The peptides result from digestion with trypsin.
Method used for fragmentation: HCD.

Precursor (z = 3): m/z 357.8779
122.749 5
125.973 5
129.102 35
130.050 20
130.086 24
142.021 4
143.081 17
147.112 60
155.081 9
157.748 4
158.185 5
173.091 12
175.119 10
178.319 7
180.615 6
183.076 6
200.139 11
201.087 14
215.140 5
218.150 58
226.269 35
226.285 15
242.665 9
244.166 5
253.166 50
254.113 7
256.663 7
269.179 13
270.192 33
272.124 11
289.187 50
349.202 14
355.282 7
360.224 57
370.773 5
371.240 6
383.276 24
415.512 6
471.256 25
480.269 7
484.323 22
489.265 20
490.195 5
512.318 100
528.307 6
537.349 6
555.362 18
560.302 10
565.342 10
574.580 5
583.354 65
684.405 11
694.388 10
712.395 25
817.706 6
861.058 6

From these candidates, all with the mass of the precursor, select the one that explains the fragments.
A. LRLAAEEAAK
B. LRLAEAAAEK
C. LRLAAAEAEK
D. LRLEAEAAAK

Answer: D

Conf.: 0.99
Peak annotations: {"147.112": "y1", "218.150": "y2", "289.187": "y3", "360.224": "y4", "180.615": "y4++", "489.265": "y5", "560.302": "y6", "270.192": "b2", "383.276": "b3", "512.318": "b4", "256.663": "b4++", "583.354": "b5", "712.395": "b6", "129.102": "y1-H2O", "130.086": "y1-NH3", "200.139": "y2-H2O", "471.256": "y5-H2O", "253.166": "b2-NH3", "565.342": "b5-H2O", "694.388": "b6-H2O", "355.282": "a3", "484.323": "a4", "555.362": "a5", "684.405": "a6", "143.081": "internal AA", "173.091": "internal EA-CO", "183.076": "internal EA-H2O", "201.087": "internal EA", "254.113": "internal AEA-H2O", "272.124": "internal AEA"}